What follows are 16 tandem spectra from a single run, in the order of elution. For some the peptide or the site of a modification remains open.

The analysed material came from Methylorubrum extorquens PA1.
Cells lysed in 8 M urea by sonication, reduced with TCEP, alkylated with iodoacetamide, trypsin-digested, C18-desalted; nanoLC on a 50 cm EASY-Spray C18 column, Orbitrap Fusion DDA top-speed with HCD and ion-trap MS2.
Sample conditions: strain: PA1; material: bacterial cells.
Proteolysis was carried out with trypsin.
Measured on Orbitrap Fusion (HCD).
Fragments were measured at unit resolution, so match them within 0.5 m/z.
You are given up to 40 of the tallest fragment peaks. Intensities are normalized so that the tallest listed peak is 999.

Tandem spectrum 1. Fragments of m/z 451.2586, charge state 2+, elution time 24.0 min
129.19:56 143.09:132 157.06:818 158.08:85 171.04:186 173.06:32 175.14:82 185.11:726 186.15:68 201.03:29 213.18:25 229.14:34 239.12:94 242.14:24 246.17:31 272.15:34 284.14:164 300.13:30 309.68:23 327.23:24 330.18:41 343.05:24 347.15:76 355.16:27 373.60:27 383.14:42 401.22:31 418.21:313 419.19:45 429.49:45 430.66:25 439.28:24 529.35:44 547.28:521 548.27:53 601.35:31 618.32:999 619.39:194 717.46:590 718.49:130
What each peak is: 175.14: y1 +R, 246.17: y2 +A, 347.15: y3 +T, 418.21: y4 +A, 547.28: y5 +E, 618.32: y6 +A, 309.68: y6++, 717.46: y7 +V, 185.11: b2 +AL, 284.14: b3 +V, 355.16: b4 +A, 229.14: y2-NH3, 330.18: y3-NH3, 401.22: y4-NH3, 529.35: y5-H2O, 601.35: y6-NH3, 327.23: a4, 157.06: a2 or y1-H2O, 419.19: y4 M+1, 548.27: y5 M+1, 619.39: y6 M+1, 718.49: y7 M+1
Sequences that fit:
#1 ALVAEATAR [almost certain]
Neutral mass: 900.503 Da

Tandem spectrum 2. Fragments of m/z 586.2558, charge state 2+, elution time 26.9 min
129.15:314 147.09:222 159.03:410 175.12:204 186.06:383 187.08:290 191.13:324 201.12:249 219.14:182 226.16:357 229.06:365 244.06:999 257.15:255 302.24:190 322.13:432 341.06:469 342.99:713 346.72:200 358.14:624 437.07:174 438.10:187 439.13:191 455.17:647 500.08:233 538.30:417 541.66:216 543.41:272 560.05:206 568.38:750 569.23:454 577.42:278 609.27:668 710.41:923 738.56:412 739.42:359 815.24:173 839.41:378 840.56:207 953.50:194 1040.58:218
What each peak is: 175.12: y1 +R, 437.07: y3 +FD, 538.30: y4 +T, 609.27: y5 +A, 710.41: y6 +T, 839.41: y7 +E, 953.50: y8 +N, 1040.58: y9 +S, 219.14: b2 +MS, 346.72: y6-H2O++, 201.12: b2-H2O, 191.13: a2, 577.42: prec-H2O++, 840.56: y7 M+1
Sequences that fit:
#1 MSNETATFDR [almost certain]
From protein: Acyl carrier protein (acpXL, A0A1S1P5J8) | Neutral mass: 1170.497 Da

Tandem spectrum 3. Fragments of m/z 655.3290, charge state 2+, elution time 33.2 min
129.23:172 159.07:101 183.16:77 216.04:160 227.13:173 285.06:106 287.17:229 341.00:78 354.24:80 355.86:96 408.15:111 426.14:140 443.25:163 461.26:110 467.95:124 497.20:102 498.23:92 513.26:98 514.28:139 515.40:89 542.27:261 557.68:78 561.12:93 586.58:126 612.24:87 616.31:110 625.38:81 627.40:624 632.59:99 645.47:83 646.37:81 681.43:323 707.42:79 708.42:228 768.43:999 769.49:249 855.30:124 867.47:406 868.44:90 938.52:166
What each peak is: 461.26: y5, 681.43: y7 +GY, 341.00: y7++, 768.43: y8 +S, 867.47: y9 +V, 938.52: y10 +A, 443.25: b5, 542.27: b6 +V, 354.24: b4-H2O, 426.14: b5-NH3, 612.24: b7-NH3, 129.23: a2, 514.28: a6, 769.49: y8 M+1, 868.44: y9 M+1
Sequences that fit:
#1 GVTNAVSGYAGGTR [highly likely]
From protein: Peptide methionine sulfoxide reductase MsrA (msrA, A0AAX3WMP5) | Neutral mass: 1308.643 Da

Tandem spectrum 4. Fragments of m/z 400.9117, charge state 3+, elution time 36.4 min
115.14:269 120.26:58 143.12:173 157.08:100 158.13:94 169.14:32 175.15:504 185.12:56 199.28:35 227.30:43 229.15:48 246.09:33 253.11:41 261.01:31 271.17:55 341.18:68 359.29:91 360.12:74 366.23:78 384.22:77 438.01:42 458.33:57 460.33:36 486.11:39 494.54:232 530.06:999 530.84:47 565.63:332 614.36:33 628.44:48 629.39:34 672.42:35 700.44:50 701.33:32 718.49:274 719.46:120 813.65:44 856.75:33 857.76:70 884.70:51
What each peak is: 175.15: y1 +R, 246.09: y2 +A, 359.29: y3 +I, 458.33: y4 +V, 718.49: y6 +PY, 438.01: y7++ +R, 494.54: y8++ +L, 530.06: y9++ +A, 565.63: y10++ +A, 143.12: b2 +AA, 157.08: y1-H2O, 229.15: y2-NH3, 115.14: a2, 719.46: y6 M+1
Sequences that fit:
#1 AAALRPYVIAR [almost certain]
Neutral mass: 1199.713 Da

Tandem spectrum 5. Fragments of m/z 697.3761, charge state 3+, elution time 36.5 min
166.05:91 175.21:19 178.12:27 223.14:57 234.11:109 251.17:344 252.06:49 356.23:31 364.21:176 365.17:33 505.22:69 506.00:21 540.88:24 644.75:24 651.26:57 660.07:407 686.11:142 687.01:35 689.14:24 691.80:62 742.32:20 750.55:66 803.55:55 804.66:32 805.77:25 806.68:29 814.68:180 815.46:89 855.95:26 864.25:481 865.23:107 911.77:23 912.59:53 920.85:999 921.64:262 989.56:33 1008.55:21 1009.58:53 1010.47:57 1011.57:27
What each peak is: 175.21: y1 +R, 803.55: y7, 686.11: y12++, 750.55: y13++ +Q, 814.68: y14++ +Q, 864.25: y15++ +V, 920.85: y16++ +L, 660.07: y17+++ +H, 251.17: b2 +LH, 364.21: b3 +L, 234.11: b2-NH3, 223.14: a2, 365.17: b3 M+1, 804.66: y7 M+1
Sequences that fit:
#1 LHLVQQARPEDLTATQNR [highly likely]
From protein: UDP-N-acetylglucosamine--N-acetylmuramyl-(pentapeptide) pyrophosphoryl-undecaprenol N-acetylglucosamine transferase (murG, A9VWV3) | Neutral mass: 2089.106 Da

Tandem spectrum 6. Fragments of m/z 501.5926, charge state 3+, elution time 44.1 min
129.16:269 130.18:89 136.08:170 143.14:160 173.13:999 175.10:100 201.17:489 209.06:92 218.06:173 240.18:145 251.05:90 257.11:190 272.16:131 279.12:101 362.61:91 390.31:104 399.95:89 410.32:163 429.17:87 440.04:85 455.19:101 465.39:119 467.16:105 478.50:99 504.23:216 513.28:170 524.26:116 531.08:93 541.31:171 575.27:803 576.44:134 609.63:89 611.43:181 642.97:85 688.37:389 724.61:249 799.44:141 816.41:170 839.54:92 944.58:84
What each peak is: 218.06: y2 +AK, 390.31: y4 +GD, 504.23: y5 +N, 575.27: y6 +A, 688.37: y7 +I, 816.41: y8 +Q, 944.58: y9 +Q, 201.17: b2 +TV, 272.16: b3 +A, 129.16: y1-H2O, 410.32: b5-H2O, 541.31: b6-H2O, 173.13: a2, 576.44: y6 M+1
Sequences that fit:
#1 TVAVGMQQIANGDAK [almost certain]
Neutral mass: 1501.756 Da

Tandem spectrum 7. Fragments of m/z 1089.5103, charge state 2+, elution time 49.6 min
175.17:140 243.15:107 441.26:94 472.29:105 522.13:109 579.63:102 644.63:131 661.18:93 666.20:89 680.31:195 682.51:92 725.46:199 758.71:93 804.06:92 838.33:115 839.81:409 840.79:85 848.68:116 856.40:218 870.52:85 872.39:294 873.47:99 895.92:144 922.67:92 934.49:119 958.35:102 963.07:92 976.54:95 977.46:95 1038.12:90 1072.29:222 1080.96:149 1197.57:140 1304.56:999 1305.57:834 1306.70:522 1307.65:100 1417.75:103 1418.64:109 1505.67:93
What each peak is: 175.17: y1 +R, 976.54: y9, 1304.56: y12 +PC(cam)A, 1417.75: y13 +I, 839.81: y16++ +SSS, 958.35: y9-H2O, 856.40: b9-H2O, 472.29: a5, 1305.57: y12 M+1, 1418.64: y13 M+1
Sequences that fit:
#1 TGVLESSSIPC(cam)AHC(cam)GGSGFVR [highly likely]
From protein: Ribonuclease E (rne, A0AAX3WBP7) | Neutral mass: 2177.006 Da

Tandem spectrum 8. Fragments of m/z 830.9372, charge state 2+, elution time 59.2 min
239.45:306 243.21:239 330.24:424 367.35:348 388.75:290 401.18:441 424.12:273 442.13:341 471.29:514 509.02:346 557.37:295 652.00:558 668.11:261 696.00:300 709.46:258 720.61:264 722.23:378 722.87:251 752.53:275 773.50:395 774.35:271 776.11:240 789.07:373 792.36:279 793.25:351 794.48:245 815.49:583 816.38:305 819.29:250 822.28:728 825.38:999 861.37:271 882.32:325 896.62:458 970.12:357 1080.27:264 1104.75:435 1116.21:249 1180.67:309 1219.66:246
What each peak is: 720.61: y6, 1104.75: y10, 1219.66: y11 +D, 668.11: y12++ +D, 442.13: b4, 557.37: b5 +D, 471.29: b9++, 424.12: b4-H2O, 822.28: prec-H2O++
Sequences that fit:
#1 RVADDAALEPLFTSR [highly likely]
From protein: CYTH and CHAD domain-containing protein (KEC54_17085, A0AAX3WC75) | Neutral mass: 1659.860 Da

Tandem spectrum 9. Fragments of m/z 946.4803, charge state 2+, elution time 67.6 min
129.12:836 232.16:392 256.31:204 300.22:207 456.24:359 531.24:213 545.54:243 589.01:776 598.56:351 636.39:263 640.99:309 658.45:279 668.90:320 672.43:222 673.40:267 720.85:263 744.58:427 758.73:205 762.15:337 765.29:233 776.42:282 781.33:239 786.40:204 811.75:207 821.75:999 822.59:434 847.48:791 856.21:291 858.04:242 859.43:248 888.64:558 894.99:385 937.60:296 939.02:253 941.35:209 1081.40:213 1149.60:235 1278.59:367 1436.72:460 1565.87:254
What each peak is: 232.16: y2 +GR, 531.24: y4 +WL, 1149.60: y9, 1278.59: y10 +E, 1436.72: y12 +SA, 1565.87: y13 +E, 847.48: y14++ +K, 456.24: b4, 859.43: b15++, 937.60: prec-H2O++
Sequences that fit:
#1 VVKESAEDFEQVWLGR [almost certain]
From protein: Antibiotic biosynthesis monooxygenase (BK022_06190, A0A1S1P6U2) | Neutral mass: 1890.946 Da

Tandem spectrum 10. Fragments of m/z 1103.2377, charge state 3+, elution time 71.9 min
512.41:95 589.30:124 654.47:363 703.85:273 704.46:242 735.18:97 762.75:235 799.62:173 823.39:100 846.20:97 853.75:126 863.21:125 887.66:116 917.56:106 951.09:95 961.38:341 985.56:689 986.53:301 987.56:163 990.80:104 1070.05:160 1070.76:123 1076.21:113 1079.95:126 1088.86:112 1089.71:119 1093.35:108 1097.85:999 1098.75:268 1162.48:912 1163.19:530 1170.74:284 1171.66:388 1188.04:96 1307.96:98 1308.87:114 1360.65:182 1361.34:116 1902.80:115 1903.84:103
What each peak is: 589.30: y5, 985.56: y9, 1170.74: y11 +GK, 1307.96: y12 +H, 654.47: y12++, 703.85: y13++ +V, 853.75: y16++ +AID, 917.56: y18++ +GA, 1188.04: y23++, 1079.95: y31+++, 1162.48: b23++, 1360.65: b27++, 704.46: y6 or b7, 986.53: y9 M+1
Sequences that fit:
#1 AGLADFETERDLVGGAAIDVHGKPLADETLAR [highly likely]
From protein: 3-isopropylmalate dehydrogenase (leuB, A0AAX3WA53) | Neutral mass: 3306.691 Da

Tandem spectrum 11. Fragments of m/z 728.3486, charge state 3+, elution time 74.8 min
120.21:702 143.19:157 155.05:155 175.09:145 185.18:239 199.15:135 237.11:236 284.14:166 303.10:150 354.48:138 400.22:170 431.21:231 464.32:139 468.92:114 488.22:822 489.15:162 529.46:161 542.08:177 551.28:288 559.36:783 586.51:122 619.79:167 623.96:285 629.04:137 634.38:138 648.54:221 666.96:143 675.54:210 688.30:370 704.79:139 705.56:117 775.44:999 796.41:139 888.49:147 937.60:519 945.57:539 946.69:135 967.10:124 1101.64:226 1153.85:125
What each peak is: 175.09: y1 +R, 303.10: y3 +GA, 431.21: y5 +GA, 488.22: y6 +G, 559.36: y7 +A, 688.30: y8 +E, 775.44: y9 +S, 888.49: y10 +L, 945.57: y11 +G, 623.96: y14++ +PGF, 237.11: b2 +VH, 400.22: b3 +Y, 675.54: b6 +AGF, 937.60: b8 +FD, 619.79: b11++ +PGF, 648.54: b12++ +G, 704.79: b13++ +L, 464.32: y11-H2O++, 120.21: imm F, 489.15: y6 M+1, 946.69: y11 M+1
Sequences that fit:
#1 VHYAGFFDPGFGLSEAGGAGAR [almost certain]
Neutral mass: 2182.024 Da

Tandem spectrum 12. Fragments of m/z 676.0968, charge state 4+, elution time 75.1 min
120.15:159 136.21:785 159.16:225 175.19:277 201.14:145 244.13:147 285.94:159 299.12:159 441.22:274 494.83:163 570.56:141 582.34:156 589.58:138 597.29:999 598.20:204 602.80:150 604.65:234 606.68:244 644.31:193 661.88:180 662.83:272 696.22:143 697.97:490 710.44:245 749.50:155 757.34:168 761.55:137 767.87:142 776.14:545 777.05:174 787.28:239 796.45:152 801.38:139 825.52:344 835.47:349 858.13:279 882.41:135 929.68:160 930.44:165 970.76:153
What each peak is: 175.19: y1 +R, 441.22: y3 +EH, 597.29: y5 +GV, 710.44: y6 +L, 825.52: y7 +D, 494.83: y8++ +Y, 604.65: b10++, 661.88: b11++ +D, 776.14: b13++ +LD, 136.21: imm Y, 598.20: y5 M+1
Sequences that fit:
#1 NKLIHPYLDLDLDYYDLGVEHR [highly likely]
From protein: Isocitrate dehydrogenase [NADP] (icd, A0A1S1P833) | Neutral mass: 2700.358 Da

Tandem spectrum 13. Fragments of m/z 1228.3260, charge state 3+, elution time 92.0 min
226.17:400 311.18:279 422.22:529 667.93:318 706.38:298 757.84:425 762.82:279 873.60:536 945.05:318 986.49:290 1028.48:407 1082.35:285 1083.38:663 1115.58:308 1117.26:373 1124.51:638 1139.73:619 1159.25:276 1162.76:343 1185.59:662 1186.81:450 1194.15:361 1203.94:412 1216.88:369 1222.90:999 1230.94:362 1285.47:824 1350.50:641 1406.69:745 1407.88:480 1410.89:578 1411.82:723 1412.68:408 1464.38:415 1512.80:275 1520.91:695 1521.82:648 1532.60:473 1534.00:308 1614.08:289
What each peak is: 1410.89: y13, 706.38: y13++, 1082.35: y21++, 311.18: b6++, 873.60: b8 +HD, 986.49: b9 +I, 1115.58: b10 +E, 1520.91: b13 +YEI, 1185.59: y11 or b22++, 1521.82: b13 M+1
Sequences that fit:
#1 LSLGYSHDIEYEIPAGITIVTPKPTEIVVSGIDR [about even]
Neutral mass: 3681.956 Da

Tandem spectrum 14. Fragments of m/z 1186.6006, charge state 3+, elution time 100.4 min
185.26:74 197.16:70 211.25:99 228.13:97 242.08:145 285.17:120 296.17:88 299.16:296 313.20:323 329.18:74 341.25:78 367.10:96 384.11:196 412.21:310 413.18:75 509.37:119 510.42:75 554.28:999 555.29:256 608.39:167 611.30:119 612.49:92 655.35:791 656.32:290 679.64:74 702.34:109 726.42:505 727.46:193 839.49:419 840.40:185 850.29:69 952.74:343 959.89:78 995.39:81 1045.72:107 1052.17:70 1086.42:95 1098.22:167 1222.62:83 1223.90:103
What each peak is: 329.18: y3 +GPR, 554.28: y5 +PQ, 655.35: y6 +T, 726.42: y7 +A, 839.49: y8 +L, 952.74: y9 +L, 1222.62: y12 +GNV, 1045.72: y20++, 185.26: b2 +AI, 242.08: b3 +G, 313.20: b4 +A, 412.21: b5 +V, 509.37: b6 +P, 608.39: b7 +V, 285.17: a4, 413.18: b5 M+1, 555.29: y5 M+1, 656.32: y6 M+1, 727.46: y7 M+1, 840.40: y8 M+1
Sequences that fit:
#1 AIGAVPVPTVMNGGGFGPTGNDYYGNVLLATPQGPR [highly likely]
Neutral mass: 3556.780 Da

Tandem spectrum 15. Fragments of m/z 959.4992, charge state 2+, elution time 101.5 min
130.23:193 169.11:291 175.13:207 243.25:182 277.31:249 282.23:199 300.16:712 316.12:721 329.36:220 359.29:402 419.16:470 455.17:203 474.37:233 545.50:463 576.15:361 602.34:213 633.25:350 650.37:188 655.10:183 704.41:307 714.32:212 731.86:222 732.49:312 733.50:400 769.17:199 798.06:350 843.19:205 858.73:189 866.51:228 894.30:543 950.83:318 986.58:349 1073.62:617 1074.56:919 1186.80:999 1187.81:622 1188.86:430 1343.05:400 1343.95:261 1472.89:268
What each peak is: 175.13: y1 +R, 359.29: y3 +AI, 545.50: y4 +W, 858.73: y7 +EAL, 986.58: y8 +Q, 1073.62: y9 +S, 1186.80: y10 +L, 1343.05: y12 +GV, 894.30: y16++, 300.16: b3 +MPA, 576.15: b5 +FE, 633.25: b6 +G, 732.49: b7 +V, 282.23: b3-H2O, 714.32: b7-H2O, 419.16: a4, 704.41: a7, 950.83: prec-H2O++, 1187.81: y10 M+1, 1343.95: y12 M+1
Sequences that fit:
#1 MPAFEGVLSQEALWAIR [almost certain]
From protein: Cytochrome c-550 PedF (BK022_18165, A0A1S1P1L9) | Neutral mass: 1916.984 Da

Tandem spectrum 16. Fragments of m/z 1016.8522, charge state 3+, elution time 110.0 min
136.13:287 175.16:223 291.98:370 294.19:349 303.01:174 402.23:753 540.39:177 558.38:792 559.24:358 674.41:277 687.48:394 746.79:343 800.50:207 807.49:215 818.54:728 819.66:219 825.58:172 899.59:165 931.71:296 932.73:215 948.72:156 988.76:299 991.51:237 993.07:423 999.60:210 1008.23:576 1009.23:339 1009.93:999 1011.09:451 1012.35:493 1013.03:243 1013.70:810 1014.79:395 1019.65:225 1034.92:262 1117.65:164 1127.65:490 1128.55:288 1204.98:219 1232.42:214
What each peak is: 175.16: y1 +R, 303.01: y2 +Q, 402.23: y3 +V, 558.38: y5 +GV, 687.48: y6 +E, 818.54: y7 +M, 931.71: y8 +I, 1117.65: y10 +VS, 800.50: b7, 899.59: b8 +V, 1127.65: b10 +LD, 540.39: y5-H2O, 746.79: b14-H2O++, 136.13: imm Y, 559.24: y5 M+1, 819.66: y7 M+1, 932.73: y8 M+1, 1128.55: b10 M+1
Sequences that fit:
#1 LVDQSEQVLDPLTAYQMVSIMEGVVQR [highly likely]
Neutral mass: 3047.535 Da